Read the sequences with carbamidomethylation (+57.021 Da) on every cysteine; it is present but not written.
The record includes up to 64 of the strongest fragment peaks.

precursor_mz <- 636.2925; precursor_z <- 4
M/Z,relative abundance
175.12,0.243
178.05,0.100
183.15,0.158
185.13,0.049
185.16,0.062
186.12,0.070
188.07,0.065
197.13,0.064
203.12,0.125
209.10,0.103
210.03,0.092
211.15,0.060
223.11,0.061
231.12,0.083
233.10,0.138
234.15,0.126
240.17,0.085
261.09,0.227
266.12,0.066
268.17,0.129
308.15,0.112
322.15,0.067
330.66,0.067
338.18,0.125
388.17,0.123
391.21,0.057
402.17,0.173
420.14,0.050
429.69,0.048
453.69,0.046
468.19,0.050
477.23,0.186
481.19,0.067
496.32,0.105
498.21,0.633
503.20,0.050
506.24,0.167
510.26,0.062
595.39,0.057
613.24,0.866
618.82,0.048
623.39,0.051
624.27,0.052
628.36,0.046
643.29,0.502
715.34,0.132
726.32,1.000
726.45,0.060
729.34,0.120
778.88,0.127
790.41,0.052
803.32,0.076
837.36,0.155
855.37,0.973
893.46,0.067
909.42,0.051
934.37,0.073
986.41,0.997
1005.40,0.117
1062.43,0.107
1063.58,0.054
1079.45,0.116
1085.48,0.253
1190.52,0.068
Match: YARDHCMAGKGPIVMELDCYR, 0.99
Modified residues: only the fixed ones | Chemical formula: C107H168N32O32S4 | Error: +0.9 ppm | Share of listed intensity explained: 77% | Bonds covered: 17 of 20 | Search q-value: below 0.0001 | Taxon: Leishmania tarentolae | Precursor neutral mass: 2541.141 Da | Order taken from the database: Y1-R3, P12-I13
Marked peaks: [(175.12, "y1"), (183.15, "internal-PI-CO"), (186.12, "internal-GK"), (203.12, "internal-VM-CO"), (211.15, "internal-PI"), (231.12, "internal-VM"), (233.10, "internal-ME-CO"), (261.09, "internal-ME"), (268.17, "internal-GPI"), (322.15, "b5++"), (338.18, "y2"), (391.21, "b3"), (402.17, "b6++"), (420.14, "internal-CMAG"), (481.19, "y3-NH3"), (498.21, "y3"), (503.20, "b8++"), (506.24, "b4"), (613.24, "y4"), (624.27, "b11++"), (643.29, "b5"), (726.32, "y5"), (729.34, "b13++"), (778.88, "b14++"), (803.32, "b6"), (837.36, "y6-H2O"), (855.37, "y6"), (934.37, "b7"), (986.41, "y7"), (1005.40, "b8"), (1062.43, "b9"), (1085.48, "y8"), (1190.52, "b10")]

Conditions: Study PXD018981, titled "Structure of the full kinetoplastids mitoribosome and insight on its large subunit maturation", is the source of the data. The study covers Leishmania tarentolae and Trypanosoma cruzi cruzi. Proteolytic enzyme: trypsin. The spectra come from Q Exactive, and fragmentation was by HCD.